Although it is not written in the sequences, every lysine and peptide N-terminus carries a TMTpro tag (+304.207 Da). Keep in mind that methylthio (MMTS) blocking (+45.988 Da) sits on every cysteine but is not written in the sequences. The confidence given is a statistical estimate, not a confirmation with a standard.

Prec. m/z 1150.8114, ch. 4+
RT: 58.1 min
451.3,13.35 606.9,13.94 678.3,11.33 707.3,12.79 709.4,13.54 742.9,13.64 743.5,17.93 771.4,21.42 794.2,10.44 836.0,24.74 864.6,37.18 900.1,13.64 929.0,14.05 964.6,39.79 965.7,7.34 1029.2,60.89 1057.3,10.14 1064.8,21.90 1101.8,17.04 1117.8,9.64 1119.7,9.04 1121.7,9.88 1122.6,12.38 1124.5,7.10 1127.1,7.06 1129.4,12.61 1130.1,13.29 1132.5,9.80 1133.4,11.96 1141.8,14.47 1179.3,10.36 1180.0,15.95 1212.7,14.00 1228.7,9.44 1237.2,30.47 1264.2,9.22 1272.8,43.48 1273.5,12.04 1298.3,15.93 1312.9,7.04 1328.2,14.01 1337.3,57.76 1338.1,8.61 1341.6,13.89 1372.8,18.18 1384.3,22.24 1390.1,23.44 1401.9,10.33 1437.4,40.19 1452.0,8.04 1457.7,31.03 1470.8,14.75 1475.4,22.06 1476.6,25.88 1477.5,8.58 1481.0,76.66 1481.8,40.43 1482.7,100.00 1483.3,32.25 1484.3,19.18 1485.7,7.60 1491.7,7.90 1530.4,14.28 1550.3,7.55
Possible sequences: {"EGSSEKEEGEQEEGETEAEAEGEEAEAKEEK": 0.99}
Formula: C165[13C]28H307N39[15N]8O80 | Calculated mass: 4599.2101 Da | Share of listed intensity explained: 49% | Organism: Homo sapiens | Observed mass: 4599.216 Da | Residues the ladder does not order: E1-S4, K6-E7, G9-Q11, E12-E15, A18-A20, G22-E26
Fragment ions:
y1 451.3
y3 709.4
y4 1141.8
y5 1212.7
y5++ 606.9
y10++ 864.6
y14++ 1064.8
y15++ 1129.4
y16++ 1180.0
y20++ 1401.9
y27+++ 1312.9
b5 794.2
b7++ 678.3
b8++ 742.9
b11++ 900.1
b17++ 1237.2
b20++ 1372.8
b21++ 1437.4
b28+++ 1298.3
b9++ or y8++ 771.4
b10++ or y9++ 836.0
y11++ or y20-H2O+++ 929.0
b12++ or y12++ 964.6
b13++ or y13++ 1029.2
y18++ or b18++ 1272.8
b19-H2O++ or y19-H2O++ 1328.2
y19++ or b19++ 1337.3
y6 or y28+++ 1341.6
y22++ or b23++ 1530.4

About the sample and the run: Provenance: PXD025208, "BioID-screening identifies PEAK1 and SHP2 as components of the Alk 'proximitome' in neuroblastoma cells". The biological material was derived from Homo sapiens. Conditions of this sample: strain: neuroblastoma cell line expressing inducible ALK-BirA*; material: cells; extract: streptavidin pull-down of biotinylated proteins. The enzyme used for digestion was trypsin. MS/MS on Orbitrap Fusion Lumos, fragmentation by CID. Fragments were measured at unit resolution, so match them within 0.5 m/z.